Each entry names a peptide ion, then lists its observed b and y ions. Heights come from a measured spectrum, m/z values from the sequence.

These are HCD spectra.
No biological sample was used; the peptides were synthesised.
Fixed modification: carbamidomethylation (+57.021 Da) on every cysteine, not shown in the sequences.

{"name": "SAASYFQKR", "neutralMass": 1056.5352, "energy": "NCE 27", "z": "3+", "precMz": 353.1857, "data": [[159.076, 47, "b2"], [175.119, 17, "y1"], [230.114, 5, "b3"], [289.674, 14, "y4^2+"], [303.214, 13, "y2"], [317.146, 1, "b4"], [371.206, 55, "y5^2+"], [414.722, 89, "y6^2+"], [431.272, 41, "y3"], [450.240, 88, "y7^2+"], [485.759, 17, "y8^2+"], [578.341, 100, "y4"], [741.404, 45, "y5"], [828.436, 29, "y6"], [899.473, 1, "y7"]]}

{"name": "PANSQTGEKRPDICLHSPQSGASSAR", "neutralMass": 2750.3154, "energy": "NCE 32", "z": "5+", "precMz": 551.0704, "data": [[169.097, 27, "b2"], [175.119, 19, "y1"], [210.614, 9, "y4^2+"], [246.156, 12, "y2"], [283.140, 19, "b3"], [333.188, 36, "y3"], [370.172, 8, "b4"], [420.220, 81, "y4"], [430.715, 54, "y9^2+"], [474.231, 12, "y10^2+"], [491.257, 38, "y5"], [498.231, 19, "b5"], [518.916, 7, "b14^3+"], [548.279, 69, "y6"], [599.278, 10, "b6"], [602.297, 20, "b16^3+"], [631.307, 40, "b17^3+"], [635.311, 100, "y7"], [641.313, 15, "b12^2+"], [656.334, 9, "y18^3+"], [663.658, 10, "b18^3+"], [697.855, 9, "b13^2+"], [706.345, 32, "b19^3+"], [718.355, 24, "y20^3+"], [752.038, 12, "y21^3+"], [754.362, 15, "b21^3+"], [763.369, 22, "y8"], [777.870, 10, "b14^2+"], [778.042, 8, "b22^3+"], [834.412, 17, "b15^2+"], [860.422, 34, "y9"], [946.458, 10, "b17^2+"], [947.454, 10, "y10"]]}

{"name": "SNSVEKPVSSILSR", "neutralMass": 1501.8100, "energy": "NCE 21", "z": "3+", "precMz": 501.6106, "data": [[175.119, 1, "y1"], [188.121, 1, "y3^2+"], [202.082, 32, "b2"], [244.663, 3, "y4^2+"], [262.151, 7, "y2"], [288.179, 3, "y5^2+"], [289.114, 8, "b3"], [331.695, 5, "y6^2+"], [371.690, 1, "b7^2+"], [375.235, 27, "y3"], [388.183, 2, "b4"], [421.224, 2, "b8^2+"], [429.756, 4, "y8^2+"], [464.740, 1, "b9^2+"], [488.319, 9, "y4"], [493.803, 7, "y9^2+"], [508.256, 1, "b10^2+"], [517.225, 2, "b5"], [558.325, 32, "y10^2+"], [564.798, 1, "b11^2+"], [575.351, 9, "y5"], [607.859, 23, "y11^2+"], [621.340, 1, "b12^2+"], [645.320, 1, "b6"], [651.375, 100, "y12^2+"], [662.383, 12, "y6"], [708.396, 3, "y13^2+"], [742.373, 1, "b7"], [761.452, 1, "y7"], [841.441, 3, "b8"], [858.504, 8, "y8"], [928.473, 1, "b9"], [1015.505, 3, "b10"], [1128.589, 1, "b11"]]}

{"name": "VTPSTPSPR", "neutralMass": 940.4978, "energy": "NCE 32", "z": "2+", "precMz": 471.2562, "data": [[175.119, 3, "y1"], [201.123, 28, "b2"], [228.632, 5, "y4^2+"], [272.172, 3, "y2"], [279.156, 2, "y5^2+"], [359.204, 3, "y3"], [371.198, 67, "y7^2+"], [421.722, 4, "y8^2+"], [456.257, 77, "y4"], [557.304, 33, "y5"], [644.336, 37, "y6"], [741.389, 100, "y7"], [842.437, 3, "y8"]]}

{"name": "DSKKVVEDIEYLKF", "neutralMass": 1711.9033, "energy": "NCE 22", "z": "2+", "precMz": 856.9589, "data": [[294.181, 33, "y2"], [331.161, 6, "b3"], [407.265, 6, "y3"], [459.256, 11, "b4"], [558.325, 14, "b5"], [570.329, 12, "y4"], [572.298, 5, "b10^2+"], [653.830, 8, "b11^2+"], [657.393, 14, "b6"], [699.371, 6, "y5"], [710.372, 24, "b12^2+"], [755.929, 9, "y12^2+"], [774.419, 100, "b13^2+"], [786.436, 9, "b7"], [799.445, 35, "y13^2+"], [812.455, 13, "y6"], [901.463, 14, "b8"], [927.482, 8, "y7"], [1014.547, 7, "b9"], [1056.525, 9, "y8"], [1143.589, 10, "b10"], [1155.593, 15, "y9"], [1254.662, 15, "y10"], [1382.757, 5, "y11"], [1419.737, 16, "b12"]]}

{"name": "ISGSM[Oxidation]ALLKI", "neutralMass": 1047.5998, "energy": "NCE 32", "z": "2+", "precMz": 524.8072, "data": [[132.102, 6, "y1"], [201.123, 30, "b2"], [260.197, 32, "y2"], [373.281, 14, "y3"], [459.260, 5, "b9^2+"], [486.365, 6, "y4"], [557.402, 7, "y5"], [563.249, 21, "b6"], [676.333, 20, "b7"], [704.438, 6, "y6"], [791.470, 6, "y7"], [848.491, 52, "y8"], [917.512, 13, "b9"], [935.523, 100, "y9"]]}

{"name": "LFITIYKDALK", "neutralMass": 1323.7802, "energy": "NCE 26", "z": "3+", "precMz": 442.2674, "data": [[147.113, 9, "y1"], [260.197, 1, "y2"], [261.160, 26, "b2"], [287.682, 1, "y5^2+"], [331.234, 6, "y3"], [369.213, 2, "y6^2+"], [374.244, 1, "b3"], [425.755, 12, "y7^2+"], [446.261, 6, "y4"], [475.292, 2, "b4"], [476.279, 42, "y8^2+"], [532.821, 100, "y9^2+"], [574.356, 7, "y5"], [606.355, 80, "y10^2+"], [737.419, 25, "y6"], [850.503, 19, "y7"], [951.551, 31, "y8"], [1064.635, 1, "y9"], [1065.598, 3, "b9"]]}

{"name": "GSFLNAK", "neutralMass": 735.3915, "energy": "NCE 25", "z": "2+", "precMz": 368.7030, "data": [[145.061, 29, "b2"], [147.113, 10, "y1"], [218.150, 13, "y2"], [292.129, 3, "b3"], [296.676, 40, "y5^2+"], [332.193, 42, "y3"], [340.192, 8, "y6^2+"], [445.277, 92, "y4"], [592.345, 100, "y5"], [679.377, 1, "y6"]]}

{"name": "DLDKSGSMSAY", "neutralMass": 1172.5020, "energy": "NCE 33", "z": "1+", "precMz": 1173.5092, "data": [[229.118, 48, "b2"], [344.145, 45, "b3"], [559.272, 100, "b5"], [616.294, 40, "b6"], [830.371, 75, "y8"], [945.398, 48, "y9"], [992.435, 64, "b10"]]}

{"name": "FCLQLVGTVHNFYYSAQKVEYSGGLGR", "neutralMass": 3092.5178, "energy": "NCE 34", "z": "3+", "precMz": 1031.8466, "data": [[175.119, 16, "y1"], [232.140, 6, "y2"], [308.106, 100, "b2"], [402.246, 4, "y4"], [421.190, 34, "b3"], [459.267, 11, "y5"], [533.288, 5, "y10^2+"], [546.299, 20, "y6"], [549.249, 21, "b4"], [635.324, 3, "b11^2+"], [662.333, 16, "b5"], [709.363, 35, "y7"], [761.401, 4, "b6"], [838.405, 46, "y8"], [839.415, 18, "y15^2+"], [919.471, 4, "b8"], [937.474, 50, "y9"], [969.971, 8, "y17^2+"], [1038.500, 30, "y18^2+"], [1065.569, 24, "y10"], [1088.035, 7, "y19^2+"], [1167.069, 29, "y21^2+"], [1193.627, 17, "y11"], [1216.603, 17, "y22^2+"], [1264.664, 18, "y12"], [1273.145, 12, "y23^2+"], [1337.175, 5, "y24^2+"], [1351.696, 27, "y13"], [1393.717, 6, "y25^2+"], [1514.760, 22, "y14"], [1677.823, 14, "y15"], [1824.891, 9, "y16"], [1938.934, 7, "y17"]]}

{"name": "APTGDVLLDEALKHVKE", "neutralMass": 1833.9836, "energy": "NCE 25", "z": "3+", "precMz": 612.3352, "data": [[148.060, 8, "y1"], [169.097, 27, "b2"], [270.145, 9, "b3"], [276.155, 11, "y2"], [327.166, 2, "b4"], [375.224, 3, "y3"], [377.235, 1, "y6^2+"], [412.753, 4, "y7^2+"], [442.193, 2, "b5"], [477.274, 7, "y8^2+"], [512.283, 7, "y4"], [534.788, 4, "y9^2+"], [541.262, 3, "b6"], [591.330, 8, "y10^2+"], [640.378, 4, "y5"], [647.872, 13, "y11^2+"], [654.346, 4, "b7"], [697.406, 12, "y12^2+"], [730.891, 2, "b14^2+"], [753.462, 3, "y6"], [754.920, 11, "y13^2+"], [767.430, 2, "b8"], [780.425, 8, "b15^2+"], [783.430, 45, "y14^2+"], [824.499, 3, "y7"], [833.954, 100, "y15^2+"], [844.473, 4, "b16^2+"], [882.481, 19, "y16^2+"], [953.541, 2, "y8"], [1011.499, 3, "b10"], [1068.568, 3, "y9"], [1181.652, 2, "y10"]]}

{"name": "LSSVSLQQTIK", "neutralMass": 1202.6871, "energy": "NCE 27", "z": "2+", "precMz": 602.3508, "data": [[147.113, 7, "y1"], [201.123, 22, "b2"], [260.197, 3, "y2"], [288.155, 7, "b3"], [361.245, 6, "y3"], [365.727, 1, "y6^2+"], [387.224, 4, "b4"], [409.243, 2, "y7^2+"], [458.777, 4, "y8^2+"], [474.256, 2, "b5"], [489.303, 8, "y4"], [502.293, 4, "y9^2+"], [545.809, 3, "y10^2+"], [587.340, 1, "b6"], [617.362, 18, "y5"], [715.398, 1, "b7"], [730.446, 18, "y6"], [817.478, 100, "y7"], [843.457, 1, "b8"], [916.546, 16, "y8"], [944.505, 1, "b9"], [1003.578, 41, "y9"], [1057.589, 1, "b10"], [1090.610, 20, "y10"]]}